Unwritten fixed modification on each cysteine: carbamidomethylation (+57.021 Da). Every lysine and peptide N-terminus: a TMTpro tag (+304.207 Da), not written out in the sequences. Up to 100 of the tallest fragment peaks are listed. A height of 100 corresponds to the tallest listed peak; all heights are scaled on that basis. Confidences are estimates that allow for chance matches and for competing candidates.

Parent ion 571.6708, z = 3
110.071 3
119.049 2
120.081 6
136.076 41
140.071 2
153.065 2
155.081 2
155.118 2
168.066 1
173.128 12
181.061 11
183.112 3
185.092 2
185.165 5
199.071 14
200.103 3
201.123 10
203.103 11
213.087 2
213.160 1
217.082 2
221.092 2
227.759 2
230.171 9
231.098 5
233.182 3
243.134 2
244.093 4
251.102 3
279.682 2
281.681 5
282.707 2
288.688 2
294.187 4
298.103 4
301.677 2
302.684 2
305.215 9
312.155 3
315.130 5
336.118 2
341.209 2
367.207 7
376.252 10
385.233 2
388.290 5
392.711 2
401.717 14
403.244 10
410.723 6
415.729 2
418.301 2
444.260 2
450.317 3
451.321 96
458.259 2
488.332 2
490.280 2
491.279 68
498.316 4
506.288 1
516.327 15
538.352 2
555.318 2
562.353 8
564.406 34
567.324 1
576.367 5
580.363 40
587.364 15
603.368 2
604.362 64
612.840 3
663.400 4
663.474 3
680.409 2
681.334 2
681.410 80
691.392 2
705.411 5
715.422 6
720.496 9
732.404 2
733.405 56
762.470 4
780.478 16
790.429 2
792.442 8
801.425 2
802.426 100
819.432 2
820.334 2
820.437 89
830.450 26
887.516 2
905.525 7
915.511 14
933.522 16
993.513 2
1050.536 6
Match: ADIESLVTEK (confidence 99%)
Modified residues: only the fixed ones; Formula: C63[13C]14H131N13[15N]4O25; Mass error: +3.1 ppm; Intensity explained: 70%; Bond coverage: 9 of 9; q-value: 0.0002; Species: Homo sapiens; Measured neutral mass: 1711.991 Da; Residues whose order the peaks leave open: none
Fragment ions: SL-CO internal at 173.128, SL-H2O internal at 183.112, LV-CO internal at 185.165, ES-H2O internal at 199.071, SL internal at 201.123, TE-CO internal at 203.103, TE-H2O internal at 213.087, LV internal at 213.160, ES internal at 217.082, TE internal at 231.098, IE internal at 243.134, y2-H2O^2+ at 281.681, whole tag at 305.215, y3^2+ at 341.209, b1 at 376.252, y1 at 451.321, b2 at 491.279, y7^2+ at 555.318, y2-H2O at 562.353, a3 at 576.367, y2 at 580.363, b3 at 604.362, y3-H2O at 663.400, y3 at 681.410, a4 at 705.411, b4 at 733.405, y4-H2O at 762.470, y4 at 780.478, a5 at 792.442, b5-H2O at 802.426, b5 at 820.437, a6 at 905.525, b6-H2O at 915.511, b6 at 933.522

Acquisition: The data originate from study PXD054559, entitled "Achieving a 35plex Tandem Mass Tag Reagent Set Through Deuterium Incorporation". Sample: Homo sapiens. Sample details: material: cells. Protease for the digest: trypsin. Fragmentation = HCD.